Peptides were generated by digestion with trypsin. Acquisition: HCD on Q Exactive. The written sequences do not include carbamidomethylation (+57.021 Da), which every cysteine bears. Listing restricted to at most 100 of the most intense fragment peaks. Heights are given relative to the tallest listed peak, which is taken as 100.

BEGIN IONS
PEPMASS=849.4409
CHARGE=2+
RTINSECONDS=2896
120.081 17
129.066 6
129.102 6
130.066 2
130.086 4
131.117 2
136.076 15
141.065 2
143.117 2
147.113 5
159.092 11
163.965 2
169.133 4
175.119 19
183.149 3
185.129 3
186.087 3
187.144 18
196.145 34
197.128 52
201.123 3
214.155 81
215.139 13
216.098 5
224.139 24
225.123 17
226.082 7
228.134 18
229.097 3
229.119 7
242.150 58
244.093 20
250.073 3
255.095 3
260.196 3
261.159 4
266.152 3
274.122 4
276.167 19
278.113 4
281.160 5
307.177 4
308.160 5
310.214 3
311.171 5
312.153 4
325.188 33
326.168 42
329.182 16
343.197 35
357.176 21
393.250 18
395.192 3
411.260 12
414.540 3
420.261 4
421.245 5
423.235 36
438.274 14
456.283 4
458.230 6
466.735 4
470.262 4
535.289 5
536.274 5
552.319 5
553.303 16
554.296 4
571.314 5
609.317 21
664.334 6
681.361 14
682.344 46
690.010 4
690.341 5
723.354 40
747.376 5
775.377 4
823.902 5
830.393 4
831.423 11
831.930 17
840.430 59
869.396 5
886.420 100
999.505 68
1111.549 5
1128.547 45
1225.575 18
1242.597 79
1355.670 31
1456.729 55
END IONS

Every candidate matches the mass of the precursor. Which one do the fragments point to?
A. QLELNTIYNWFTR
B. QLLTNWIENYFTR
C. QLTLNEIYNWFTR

Option C, QLTLNEIYNWFTR. Matching the b and y ions to the spectrum gives 10 for A, 8 for B and 14 for C.

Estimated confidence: near certain, 99%
Matched peaks: 120.081 (imm. F); 136.076 (imm. Y); 159.092 (imm. W); 175.119 (y1); 187.144 (internal-LT-CO); 197.128 (internal-LT-H2O); 214.155 (a2); 215.139 (internal-LT); 216.098 (internal-NE-CO); 224.139 (b2-H2O); 225.123 (b2-NH3); 226.082 (internal-NE-H2O); 228.134 (internal-LN); 242.150 (b2); 244.093 (internal-NE); 276.167 (y2); 278.113 (internal-YN); 311.171 (internal-TLN-H2O); 325.188 (b3-H2O); 326.168 (b3-NH3); 329.182 (internal-TLN); 343.197 (b3); 357.176 (internal-LNE); 423.235 (y3); 438.274 (b4-H2O); 456.283 (b4); 470.262 (internal-LNEI); 552.319 (b5-H2O); 553.303 (b5-NH3); 609.317 (y4); 681.361 (b6-H2O); 682.344 (b6-NH3); 723.354 (y5); 840.430 (p-H2O++); 869.396 (y6-NH3); 886.420 (y6); 999.505 (y7); 1128.547 (y8); 1225.575 (y9-NH3); 1242.597 (y9); 1355.670 (y10); 1456.729 (y11)